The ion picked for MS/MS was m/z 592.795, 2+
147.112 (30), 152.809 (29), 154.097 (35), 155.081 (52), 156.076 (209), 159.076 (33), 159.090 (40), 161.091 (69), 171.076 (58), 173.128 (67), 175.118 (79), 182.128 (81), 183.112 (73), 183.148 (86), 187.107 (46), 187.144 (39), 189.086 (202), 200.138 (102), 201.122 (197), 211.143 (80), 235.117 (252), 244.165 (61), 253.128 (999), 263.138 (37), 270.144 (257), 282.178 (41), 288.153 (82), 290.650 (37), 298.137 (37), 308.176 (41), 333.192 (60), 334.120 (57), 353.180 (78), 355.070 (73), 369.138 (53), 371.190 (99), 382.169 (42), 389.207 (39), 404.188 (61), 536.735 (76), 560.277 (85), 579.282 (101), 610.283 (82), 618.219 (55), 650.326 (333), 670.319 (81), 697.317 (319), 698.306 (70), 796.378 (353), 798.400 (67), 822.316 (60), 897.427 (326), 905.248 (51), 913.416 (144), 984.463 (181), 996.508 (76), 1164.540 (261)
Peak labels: 156.076 y1 +H; 253.128 y2 +P; 382.169 y3 +E; 610.283 y5 +DL; 697.317 y6 +S; 796.378 y7 +V; 897.427 y8 +T; 996.508 y9 +V; 189.086 b2 +TS; 288.153 b3 +V; 389.207 b4 +T; 235.117 y2-H2O; 171.076 b2-H2O; 270.144 b3-H2O; 371.190 b4-H2O; 161.091 a2; 173.128 int(VT-CO); 183.112 int(VT-H2O); 187.107 int(SV); 201.122 int(VT)
Proposed sequence: TSVTVSDLEPH 99%
Calculated mass: 1183.5721 Da
Share of listed intensity explained: 57%
Taxon: Homo sapiens
Observed mass: 1183.575 Da
Cleavage: one end was not made by the enzyme

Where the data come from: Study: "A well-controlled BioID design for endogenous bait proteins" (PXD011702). Organism(s): Homo sapiens. Experimental condition: strain: HCT116; material: cells; treatment: doxorubicin and biotin; dose: doxorubicin 1 µM; biotin 50 µM; time: 24 h; medium: McCoy's 5A with dialyzed FBS; extract: streptavidin enrichment of biotinylated proteins. Protease used: trypsin. The data come from Q Exactive. Peaks come from MaxQuant's processed lists, in which most multiply charged fragments are given as 1+.